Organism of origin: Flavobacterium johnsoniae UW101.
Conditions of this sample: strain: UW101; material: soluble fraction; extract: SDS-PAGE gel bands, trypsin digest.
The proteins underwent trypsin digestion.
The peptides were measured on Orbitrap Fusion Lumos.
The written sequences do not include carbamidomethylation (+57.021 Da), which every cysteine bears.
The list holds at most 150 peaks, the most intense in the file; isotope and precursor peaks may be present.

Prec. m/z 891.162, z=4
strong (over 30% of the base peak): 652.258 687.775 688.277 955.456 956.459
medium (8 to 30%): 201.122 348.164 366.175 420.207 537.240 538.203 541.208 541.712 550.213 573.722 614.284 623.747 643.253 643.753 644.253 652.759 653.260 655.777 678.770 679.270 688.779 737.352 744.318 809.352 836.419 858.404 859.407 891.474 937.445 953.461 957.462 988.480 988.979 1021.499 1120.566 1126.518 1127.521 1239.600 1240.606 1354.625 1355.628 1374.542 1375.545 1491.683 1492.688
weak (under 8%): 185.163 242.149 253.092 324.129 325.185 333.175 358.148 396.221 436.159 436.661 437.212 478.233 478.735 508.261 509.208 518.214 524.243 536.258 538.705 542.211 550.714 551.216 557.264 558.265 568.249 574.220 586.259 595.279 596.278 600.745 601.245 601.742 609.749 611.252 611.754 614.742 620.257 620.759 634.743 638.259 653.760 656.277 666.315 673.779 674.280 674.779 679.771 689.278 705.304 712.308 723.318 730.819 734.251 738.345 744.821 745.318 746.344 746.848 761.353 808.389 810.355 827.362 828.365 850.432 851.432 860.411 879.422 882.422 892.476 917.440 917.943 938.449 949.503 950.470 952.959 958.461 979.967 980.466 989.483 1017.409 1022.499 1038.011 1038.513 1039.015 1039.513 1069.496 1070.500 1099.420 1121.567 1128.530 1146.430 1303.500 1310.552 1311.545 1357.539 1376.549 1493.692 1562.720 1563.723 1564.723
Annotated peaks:
y9	955.456
y9 M+1	956.459
b12(2+)	687.775
b11(2+)	652.258
b12(2+) M+1	688.277
b11(2+) M+1	652.759
y8	858.404
y11	1126.518
b11-H2O(2+) M+1	643.753
b11-H2O(2+)	643.253
y4	420.207
b9(2+)	550.213
b12-H2O(2+)	678.770
y9 M+2	957.462
b9-H2O(2+)	541.208
y11 M+1	1127.521
y9-H2O	937.445
b11(2+) M+2	653.260
y8 M+1	859.407
b12(2+) M+2	688.779
b12-H2O(2+) M+1	679.270
y13	1354.625
y20(2+) M+1	988.979
y12	1239.600
y20(2+)	988.480
y12 M+1	1240.606
y14	1491.683
b11-H2O(2+) M+2	644.253
b3-H2O	348.164
b12 M+1	1375.545
a2	201.122
b9-H2O(2+) M+1	541.712
b13(2+)	744.318
y6	614.284
b12	1374.542
b3	366.175
y14 M+1	1492.688
y19(2+) M+1	953.461
b10(2+)	623.747
y13 M+1	1355.628
b9(2+) M+1	550.714
y15	1562.720
y5	557.264
b13(2+) M+1	744.821
y21(2+)	1038.011
y9(2+)	478.233
int. PPFGH	536.258
b6	723.318
y15 M+1	1563.723
int. HD	253.092
y10	1069.496
b9-H2O(2+) M+2	542.211
int. GAI	242.149
b12-CH4SO	1310.552
y20(2+) M+2	989.483
y14(2+)	746.344
y14(2+) M+1	746.848
b5	586.259
int. AHD	324.129
y21(2+) M+1	1038.513
y19(2+)	952.959
y9-H2O M+1	938.449
b11(2+) M+3	653.760
int. HGY	358.148
y11 M+2	1128.530
y21(2+) M+2	1039.015
y14 M+2	1493.692
y9(2+) M+1	478.735
y10 M+1	1070.500
a5	558.265
b13(2+) M+2	745.318
b12-CH4SO M+1	1311.545
b12(2+) M+3	689.278
b9	1099.420
b10-H2O(2+)	614.742
b11	1303.500
b9(2+) M+2	551.216
y9 M+3	958.461
b6-H2O	705.304
b12-H2O(2+) M+2	679.771
y18(2+)	917.440
b12 M+2	1376.549
y7	761.353
y15 M+2	1564.723
y3	333.175
y21(2+) M+3	1039.513
b5-H2O	568.249
y20-NH3(2+) M+1	980.466
int. LAHD	437.212
y18(2+) M+1	917.943
y20-NH3(2+)	979.967
y8 M+2	860.411
Possible identities:
1. EVHGYHM[Oxidation]NDFGAIVAAASLAHDIGNPPFGHSGEK: 99%
Elemental formula: C157H229N45O49S
Calculated monoisotopic mass: 3560.6532 Da
Explained intensity: 76%
Cleavages seen: 24 of 33
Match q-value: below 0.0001